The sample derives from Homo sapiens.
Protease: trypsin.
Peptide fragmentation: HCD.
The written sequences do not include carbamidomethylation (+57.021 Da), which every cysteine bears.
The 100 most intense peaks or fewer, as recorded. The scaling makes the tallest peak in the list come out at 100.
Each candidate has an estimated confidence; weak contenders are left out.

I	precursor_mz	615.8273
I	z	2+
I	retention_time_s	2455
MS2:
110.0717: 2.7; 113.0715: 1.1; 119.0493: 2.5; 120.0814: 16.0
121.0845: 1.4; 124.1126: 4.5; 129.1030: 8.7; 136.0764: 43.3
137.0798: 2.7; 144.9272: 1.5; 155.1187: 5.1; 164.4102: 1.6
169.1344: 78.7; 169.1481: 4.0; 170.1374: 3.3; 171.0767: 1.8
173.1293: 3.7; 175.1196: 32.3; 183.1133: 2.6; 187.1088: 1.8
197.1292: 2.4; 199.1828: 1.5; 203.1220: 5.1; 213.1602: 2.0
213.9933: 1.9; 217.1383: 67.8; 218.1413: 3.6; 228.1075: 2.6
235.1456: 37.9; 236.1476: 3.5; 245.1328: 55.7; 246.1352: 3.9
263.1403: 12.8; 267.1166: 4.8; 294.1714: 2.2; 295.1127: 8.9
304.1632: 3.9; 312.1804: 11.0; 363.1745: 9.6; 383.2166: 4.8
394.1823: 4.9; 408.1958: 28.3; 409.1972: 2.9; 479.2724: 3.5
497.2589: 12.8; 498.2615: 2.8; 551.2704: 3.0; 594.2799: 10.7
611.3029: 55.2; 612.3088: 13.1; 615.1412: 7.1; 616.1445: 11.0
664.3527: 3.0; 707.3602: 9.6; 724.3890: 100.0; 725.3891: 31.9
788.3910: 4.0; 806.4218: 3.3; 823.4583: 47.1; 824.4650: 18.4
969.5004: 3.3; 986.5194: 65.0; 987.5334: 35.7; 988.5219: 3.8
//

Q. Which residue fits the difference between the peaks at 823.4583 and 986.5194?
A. Here the gap is 163.0611, a match for tyrosine (Y) with its residue mass of 163.0633.

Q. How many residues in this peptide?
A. 10 residues long.

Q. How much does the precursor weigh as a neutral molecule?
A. Computed: 1229.640 Da. Method: (m/z − 1.00728) × 2.

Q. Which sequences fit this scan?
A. LMYVINNAHR - near certain

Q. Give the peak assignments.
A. {"110.07": "imm H", "136.08": "imm Y", "137.08": "imm Y M+1", "175.12": "y1+", "213.16": "int VI", "217.14": "a2+", "218.14": "a2+ M+1", "235.15": "int YV-CO", "236.15": "int YV-CO M+1", "245.13": "b2+", "246.14": "b2+ M+1", "263.14": "int YV", "267.12": "int MY-CO", "295.11": "int MY", "312.18": "y2+", "383.22": "y3+", "394.18": "int MYV", "408.20": "b3+", "409.20": "b3+ M+1", "497.26": "y4+", "498.26": "y4+ M+1", "594.28": "y5-NH3+", "611.30": "y5+", "612.31": "y5+ M+1", "707.36": "y6-NH3+", "724.39": "y6+", "725.39": "y6+ M+1", "806.42": "y7-NH3+", "823.46": "y7+", "824.47": "y7+ M+1", "969.50": "y8-NH3+", "986.52": "y8+"}

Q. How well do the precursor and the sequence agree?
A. Error +5.0 ppm vs. calculated m/z 615.8242.

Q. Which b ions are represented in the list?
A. b2 and b3.

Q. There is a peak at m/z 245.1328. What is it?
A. m/z 245.1328 = b2+; the first 2 residues (LM), charge 1+.